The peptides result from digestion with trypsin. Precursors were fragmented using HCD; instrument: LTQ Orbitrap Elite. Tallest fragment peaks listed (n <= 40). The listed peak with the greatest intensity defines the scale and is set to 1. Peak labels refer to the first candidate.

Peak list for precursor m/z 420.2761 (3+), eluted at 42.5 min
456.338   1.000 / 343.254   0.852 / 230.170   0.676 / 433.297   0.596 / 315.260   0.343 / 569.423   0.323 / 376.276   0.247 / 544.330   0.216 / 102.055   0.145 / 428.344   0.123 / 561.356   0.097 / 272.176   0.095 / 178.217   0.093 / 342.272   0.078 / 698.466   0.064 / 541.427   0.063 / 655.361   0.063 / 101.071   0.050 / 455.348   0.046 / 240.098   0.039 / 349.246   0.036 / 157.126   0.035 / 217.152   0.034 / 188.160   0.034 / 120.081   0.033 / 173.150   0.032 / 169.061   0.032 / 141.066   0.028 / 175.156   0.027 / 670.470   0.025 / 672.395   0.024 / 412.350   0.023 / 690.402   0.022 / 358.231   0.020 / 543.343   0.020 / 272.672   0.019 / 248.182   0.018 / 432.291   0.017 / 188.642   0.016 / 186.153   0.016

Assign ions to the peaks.
376.276 -> y1 +K[TMT6plex], 188.642 -> y1²⁺, 433.297 -> y2 +G, 217.152 -> y2²⁺, 561.356 -> y3 +Q, 690.402 -> y4 +E, 343.254 -> b1 +[TMT6plex]-I, 456.338 -> b2 +L, 569.423 -> b3 +L, 698.466 -> b4 +E, 543.343 -> y3-H2O, 544.330 -> y3-NH3, 272.672 -> y3-NH3²⁺, 315.260 -> a1, 428.344 -> a2, 541.427 -> a3, 670.470 -> a4, 101.071 -> imm. Q, 102.055 -> imm. E, 230.170 -> intact tag

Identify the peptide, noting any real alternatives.
[TMT6plex]-ILLEQGK[TMT6plex]
Confidence: strong, 95%

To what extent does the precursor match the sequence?
That is an error of +0.2 ppm, since the calculated m/z is 420.2760.

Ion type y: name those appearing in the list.
y1, y2, y3 and y4.